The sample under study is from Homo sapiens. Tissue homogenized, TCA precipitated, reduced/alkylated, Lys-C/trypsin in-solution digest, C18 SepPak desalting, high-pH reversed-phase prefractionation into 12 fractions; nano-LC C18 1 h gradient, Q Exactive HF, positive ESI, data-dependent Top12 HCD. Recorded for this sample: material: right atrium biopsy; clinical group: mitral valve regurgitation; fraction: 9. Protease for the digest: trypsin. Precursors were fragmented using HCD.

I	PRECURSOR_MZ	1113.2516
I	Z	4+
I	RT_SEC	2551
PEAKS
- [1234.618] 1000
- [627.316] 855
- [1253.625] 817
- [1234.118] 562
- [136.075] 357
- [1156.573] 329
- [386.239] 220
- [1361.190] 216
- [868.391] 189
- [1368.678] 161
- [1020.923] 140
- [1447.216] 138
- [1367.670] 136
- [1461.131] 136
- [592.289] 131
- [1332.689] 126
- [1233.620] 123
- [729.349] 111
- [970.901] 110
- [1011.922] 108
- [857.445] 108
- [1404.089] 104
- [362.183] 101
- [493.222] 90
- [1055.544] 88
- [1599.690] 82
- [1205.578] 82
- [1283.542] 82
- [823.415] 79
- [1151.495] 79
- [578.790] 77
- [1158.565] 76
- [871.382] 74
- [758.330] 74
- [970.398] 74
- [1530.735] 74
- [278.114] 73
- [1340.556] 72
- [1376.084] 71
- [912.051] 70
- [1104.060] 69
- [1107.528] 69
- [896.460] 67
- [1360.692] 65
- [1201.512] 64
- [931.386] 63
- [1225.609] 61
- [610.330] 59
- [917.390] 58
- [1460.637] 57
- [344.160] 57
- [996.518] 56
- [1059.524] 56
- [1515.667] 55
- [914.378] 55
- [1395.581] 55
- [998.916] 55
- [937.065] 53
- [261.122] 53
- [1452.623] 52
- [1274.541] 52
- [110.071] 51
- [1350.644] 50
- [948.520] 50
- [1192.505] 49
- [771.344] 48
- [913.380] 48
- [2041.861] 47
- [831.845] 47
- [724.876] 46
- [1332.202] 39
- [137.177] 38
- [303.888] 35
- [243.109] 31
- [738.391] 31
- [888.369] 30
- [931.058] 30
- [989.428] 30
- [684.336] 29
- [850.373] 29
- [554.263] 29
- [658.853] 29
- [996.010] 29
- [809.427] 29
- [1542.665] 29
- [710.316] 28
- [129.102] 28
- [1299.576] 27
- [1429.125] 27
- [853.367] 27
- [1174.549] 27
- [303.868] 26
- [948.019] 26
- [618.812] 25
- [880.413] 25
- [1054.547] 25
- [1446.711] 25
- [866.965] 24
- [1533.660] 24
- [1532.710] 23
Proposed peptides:
* (-17.03)-QIHMVHKPDDDTDM(+15.99)YNTPYTYNAGLYNPPYSAQSHPAAK	0.99
Modified residues: cyclisation to pyroglutamate on the N-terminus and oxidation on M14 | Calculated mass: 4448.9743 Da | Mass error: +0.7 ppm | Matched intensity: 54% | Bond coverage: 24 of 38 | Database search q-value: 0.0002 | Protein match: Sorbin and SH3 domain-containing protein 2 (SORBS2, O94875) | Taxon: Homo sapiens | Order taken from the database: Q1-H3, P8-D11, T12-D13, P18-T20, Y21-A23, S34-H35, P36-K39
Peak annotations:
- 110.071: imm(H)
- 129.102: y1-H2O
- 136.075: imm(Y)
- 243.109: int. NAG
- 261.122: int. PY
- 278.114: int. YN
- 362.183: b3
- 386.239: y4
- 493.222: b4
- 578.790: y11++
- 592.289: b5
- 610.330: y6
- 627.316: y12++
- 684.336: y13++
- 710.316: int. PYTYNA
- 729.349: b6
- 738.391: y7
- 758.330: b13++
- 809.427: y8
- 831.845: b14++
- 857.445: b7
- 896.460: y9
- 913.380: b15++
- 917.390: b23+++
- 970.398: b16++
- 970.901: b16++ iso1
- 1011.922: b17-H2O++
- 1020.923: b17++
- 1059.524: y10
- 1156.573: y11
- 1192.505: b20-H2O++
- 1201.512: b20++
- 1205.578: y22++
- 1253.625: y12
- 1299.576: b11
- 1350.644: y13-NH3
- 1367.670: y13
- 1368.678: y13 iso1
- 1395.581: b24-NH3++
- 1404.089: b24++
- 1460.637: b25++
- 1461.131: b25++ iso1
- 1515.667: b13
- 1530.735: y14
- 1533.660: b26-NH3++